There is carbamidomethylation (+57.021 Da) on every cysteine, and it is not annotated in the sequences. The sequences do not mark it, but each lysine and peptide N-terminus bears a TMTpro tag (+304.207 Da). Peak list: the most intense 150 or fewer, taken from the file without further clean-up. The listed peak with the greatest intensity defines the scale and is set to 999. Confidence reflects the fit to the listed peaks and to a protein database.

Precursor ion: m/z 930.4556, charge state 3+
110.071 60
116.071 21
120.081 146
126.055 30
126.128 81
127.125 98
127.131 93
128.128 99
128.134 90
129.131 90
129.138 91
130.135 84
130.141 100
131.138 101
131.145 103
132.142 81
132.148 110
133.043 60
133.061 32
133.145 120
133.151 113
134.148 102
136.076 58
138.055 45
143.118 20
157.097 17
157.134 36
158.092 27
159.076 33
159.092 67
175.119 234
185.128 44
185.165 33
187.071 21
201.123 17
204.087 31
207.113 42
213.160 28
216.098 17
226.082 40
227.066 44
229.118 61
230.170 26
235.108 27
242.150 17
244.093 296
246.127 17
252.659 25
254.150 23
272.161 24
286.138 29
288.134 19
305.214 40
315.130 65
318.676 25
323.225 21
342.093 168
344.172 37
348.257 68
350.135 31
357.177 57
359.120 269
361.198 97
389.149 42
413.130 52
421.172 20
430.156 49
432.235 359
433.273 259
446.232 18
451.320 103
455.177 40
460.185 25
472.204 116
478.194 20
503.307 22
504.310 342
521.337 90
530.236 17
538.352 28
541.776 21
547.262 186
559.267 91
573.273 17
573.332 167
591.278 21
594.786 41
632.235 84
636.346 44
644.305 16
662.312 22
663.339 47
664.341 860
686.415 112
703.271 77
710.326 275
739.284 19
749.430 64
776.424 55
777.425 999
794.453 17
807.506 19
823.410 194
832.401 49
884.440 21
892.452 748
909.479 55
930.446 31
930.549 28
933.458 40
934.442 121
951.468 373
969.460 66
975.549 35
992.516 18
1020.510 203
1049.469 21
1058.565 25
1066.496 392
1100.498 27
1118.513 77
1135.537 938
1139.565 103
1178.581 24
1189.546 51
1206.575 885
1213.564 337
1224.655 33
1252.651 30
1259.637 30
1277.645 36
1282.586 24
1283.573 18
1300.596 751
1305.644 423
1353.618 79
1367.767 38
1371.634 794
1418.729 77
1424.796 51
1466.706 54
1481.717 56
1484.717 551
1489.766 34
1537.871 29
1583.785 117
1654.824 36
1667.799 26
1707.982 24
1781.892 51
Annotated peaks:
175.12	y1
361.20	y2
432.24	y3
547.26	y4
710.33	y5
823.41	y6
951.47	y7
1066.50	y8
1213.56	y9
1300.60	y10
1371.63	y11
1484.72	y12
1583.79	y13
1654.82	y14
433.27	b1
504.31	b2
664.34	b3
777.43	b4
892.45	b5
1020.51	b6
1135.54	b7
1206.58	b8
1305.64	b9
1418.73	b10
1489.77	b11
158.09	y1-NH3
344.17	y2-NH3
530.24	y4-NH3
933.46	y7-H2O
934.44	y7-NH3
1049.47	y8-NH3
1282.59	y10-H2O
1283.57	y10-NH3
1353.62	y11-H2O
1466.71	y12-H2O
1118.51	b7-NH3
1189.55	b8-NH3
636.35	a3
749.43	a4
992.52	a6
1178.58	a8
1277.65	a9
157.13	int(IA-CO)
159.08	int(AS)
185.13	int(IA)
185.17	int(VI-CO)
187.07	int(DA)
201.12	int(LD-CO)
207.11	int(SF-CO)
213.16	int(VI)
216.10	int(DQ-CO)
229.12	int(LD)
235.11	int(SF)
242.15	int(QL)
244.09	int(DQ)
254.15	int(IAS-H2O)
272.16	int(IAS)
286.14	int(DAV)
315.13	int(QDA)
350.14	int(SFD)
357.18	int(LDQ)
359.12	int(DQD)
389.15	int(CLD)
421.17	int(ASFD)
430.16	int(DQDA)
460.19	int(ACLD)
472.20	int(LDQD)
478.19	int(SFDQ)
120.08	imm(F)
133.04	imm(C(cam))
136.08	imm(Y)
159.09	imm(W)
305.21	cleaved tag
126.13	tag reporter
127.13	tag reporter
127.13	tag reporter
128.13	tag reporter
128.13	tag reporter
129.13	tag reporter
129.14	tag reporter
130.14	tag reporter
130.14	tag reporter
131.14	tag reporter
131.15	tag reporter
132.14	tag reporter
132.15	tag reporter
133.15	tag reporter
133.15	tag reporter
134.15	tag reporter
Top candidate: QACLDQDAVIASFDQLYDAWR (confidence 0.99)
PTMs: only the fixed ones; Formula: C117[13C]7H186N30[15N]2O39S; Explained intensity: 84%; Bond coverage: 20 of 20; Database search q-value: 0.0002; Protein match: Hyaluronan and proteoglycan link protein 1 (Hapln1, P03994)

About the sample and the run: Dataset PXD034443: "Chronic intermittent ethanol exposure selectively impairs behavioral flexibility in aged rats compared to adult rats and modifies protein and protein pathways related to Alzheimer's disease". The sample material stems from Rattus norvegicus. Experimental condition: material: hippocampus; time: young adult (8 weeks old at start); tmt mix: ethanol gavage and water gavage rats; fraction: 24. The digestion used trypsin. MS used: Q Exactive HF.